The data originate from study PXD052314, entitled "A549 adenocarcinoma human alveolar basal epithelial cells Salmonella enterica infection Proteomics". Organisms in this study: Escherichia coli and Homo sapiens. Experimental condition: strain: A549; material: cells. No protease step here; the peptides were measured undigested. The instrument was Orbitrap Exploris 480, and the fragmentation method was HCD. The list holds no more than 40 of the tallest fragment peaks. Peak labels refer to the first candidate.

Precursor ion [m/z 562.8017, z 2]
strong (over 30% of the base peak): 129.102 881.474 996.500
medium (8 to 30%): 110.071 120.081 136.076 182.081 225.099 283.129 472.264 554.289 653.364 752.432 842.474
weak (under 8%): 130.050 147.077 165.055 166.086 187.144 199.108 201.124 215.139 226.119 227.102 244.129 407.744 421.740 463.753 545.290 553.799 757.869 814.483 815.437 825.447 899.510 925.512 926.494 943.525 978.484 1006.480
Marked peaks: {"y1 +Y": 182.081, "y2 +T": 283.129, "y5 +RTL": 653.364, "y6 +V": 752.432, "y7 +E": 881.474, "y8 +D": 996.500, "b2 +KD": 244.129, "b7": 842.474, "b7²⁺": 421.740, "b8 +T": 943.525, "b8²⁺": 472.264, "y8-H2O": 978.484, "b2-H2O": 226.119, "b2-NH3": 227.102, "b7-NH3": 825.447, "b8-H2O": 925.512, "b8-NH3": 926.494, "b8-NH3²⁺": 463.753, "a7": 814.483, "precursor-H2O²⁺": 553.799, "precursor-NH3²⁺": 554.289, "TL-CO internal": 187.144, "TL internal": 215.139, "immonium Y": 136.076}
Interpretation: KDEVRTLTY
Probability: 99%
Close rivals: -
Mods: none | Elemental formula: C49H81N13O17 | Calculated monoisotopic mass: 1123.5873 Da | Error: +1.3 ppm | Bond coverage: 6 of 8 | Order not fixed by the main ion series: R5-L7